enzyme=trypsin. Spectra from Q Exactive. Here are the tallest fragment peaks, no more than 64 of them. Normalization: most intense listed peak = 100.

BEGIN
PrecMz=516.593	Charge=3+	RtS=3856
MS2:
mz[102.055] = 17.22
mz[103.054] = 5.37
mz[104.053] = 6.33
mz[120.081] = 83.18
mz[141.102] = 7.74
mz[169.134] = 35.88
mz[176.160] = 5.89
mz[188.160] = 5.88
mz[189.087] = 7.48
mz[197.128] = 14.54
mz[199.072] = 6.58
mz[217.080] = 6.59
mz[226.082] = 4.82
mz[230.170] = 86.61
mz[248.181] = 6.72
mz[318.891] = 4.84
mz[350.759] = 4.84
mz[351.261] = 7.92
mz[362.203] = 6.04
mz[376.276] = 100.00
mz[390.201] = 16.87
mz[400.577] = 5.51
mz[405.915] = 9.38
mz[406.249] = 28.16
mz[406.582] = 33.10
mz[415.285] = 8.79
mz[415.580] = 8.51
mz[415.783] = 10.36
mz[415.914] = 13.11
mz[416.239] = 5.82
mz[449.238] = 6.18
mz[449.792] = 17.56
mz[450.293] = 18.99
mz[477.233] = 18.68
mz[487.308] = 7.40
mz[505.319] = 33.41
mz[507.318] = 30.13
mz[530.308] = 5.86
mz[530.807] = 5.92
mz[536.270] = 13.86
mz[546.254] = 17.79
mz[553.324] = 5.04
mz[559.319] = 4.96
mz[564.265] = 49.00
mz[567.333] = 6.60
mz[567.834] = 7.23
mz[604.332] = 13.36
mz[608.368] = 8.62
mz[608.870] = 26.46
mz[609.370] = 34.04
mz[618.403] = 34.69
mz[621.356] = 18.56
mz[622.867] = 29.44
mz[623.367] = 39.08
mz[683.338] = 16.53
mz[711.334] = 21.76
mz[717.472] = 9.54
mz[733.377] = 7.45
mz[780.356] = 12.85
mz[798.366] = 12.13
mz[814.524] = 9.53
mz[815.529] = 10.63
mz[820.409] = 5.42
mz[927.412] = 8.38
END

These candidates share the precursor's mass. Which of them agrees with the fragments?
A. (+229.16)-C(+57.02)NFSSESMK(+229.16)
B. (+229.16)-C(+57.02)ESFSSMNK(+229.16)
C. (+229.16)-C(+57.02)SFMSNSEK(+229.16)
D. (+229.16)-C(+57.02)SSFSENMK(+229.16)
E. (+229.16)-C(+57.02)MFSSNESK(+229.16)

Best fit: D
b and y ions matched: 5 for A, 4 for B, 5 for C, 10 for D and 2 for E.

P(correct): 0.99
Identified fragments: {"y1 +K(+229.16)": 376.276, "y2 +M": 507.318, "y3 +N": 621.356, "y7^2+": 536.270, "b1 +(+229.16)-C(+57.02)": 390.201, "b2 +S": 477.233, "b3 +S": 564.265, "b4 +F": 711.334, "b5 +S": 798.366, "b6 +E": 927.412, "y3-NH3": 604.332, "y4-NH3": 733.377, "y5-NH3": 820.409, "b3-H2O": 546.254, "b5-H2O": 780.356, "a1": 362.203, "a2": 449.238, "a4": 683.338, "immonium E": 102.055, "immonium M": 104.053, "immonium F": 120.081, "intact tag": 230.170}